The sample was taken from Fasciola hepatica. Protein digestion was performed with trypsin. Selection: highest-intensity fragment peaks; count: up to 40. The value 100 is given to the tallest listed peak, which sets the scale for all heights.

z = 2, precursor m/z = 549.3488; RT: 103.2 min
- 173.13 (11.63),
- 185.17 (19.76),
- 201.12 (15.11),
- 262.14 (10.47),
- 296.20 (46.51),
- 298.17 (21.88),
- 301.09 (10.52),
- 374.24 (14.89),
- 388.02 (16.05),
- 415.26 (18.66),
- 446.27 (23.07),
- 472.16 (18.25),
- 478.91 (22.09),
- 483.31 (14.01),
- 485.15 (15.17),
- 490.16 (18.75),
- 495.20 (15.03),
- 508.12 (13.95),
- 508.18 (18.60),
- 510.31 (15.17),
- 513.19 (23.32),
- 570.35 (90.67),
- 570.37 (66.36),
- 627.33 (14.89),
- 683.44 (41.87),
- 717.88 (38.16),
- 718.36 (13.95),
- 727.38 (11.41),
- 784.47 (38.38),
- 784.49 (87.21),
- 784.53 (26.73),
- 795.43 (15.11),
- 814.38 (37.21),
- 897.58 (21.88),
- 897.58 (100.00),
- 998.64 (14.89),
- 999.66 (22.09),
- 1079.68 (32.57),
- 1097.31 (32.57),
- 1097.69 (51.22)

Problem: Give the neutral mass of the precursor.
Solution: The neutral mass is 1096.683 Da, from (m/z − 1.00728) × 2.

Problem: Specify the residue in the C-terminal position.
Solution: K (lysine).

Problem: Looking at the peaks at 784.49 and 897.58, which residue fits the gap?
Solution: The spacing comes out at 113.09. That corresponds to leucine or isoleucine (L/I), residue mass 113.08.

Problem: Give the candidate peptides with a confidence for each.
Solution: VTLTLPVLNK
Confidence in the match: 99%
Not ruled out: -

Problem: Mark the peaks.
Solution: 374.24 -> y3; 570.37 -> y5; 683.44 -> y6; 784.49 -> y7; 897.58 -> y8; 998.64 -> y9; 201.12 -> b2; 415.26 -> b4; 296.20 -> b3-H2O; 173.13 -> a2; 1097.69 -> p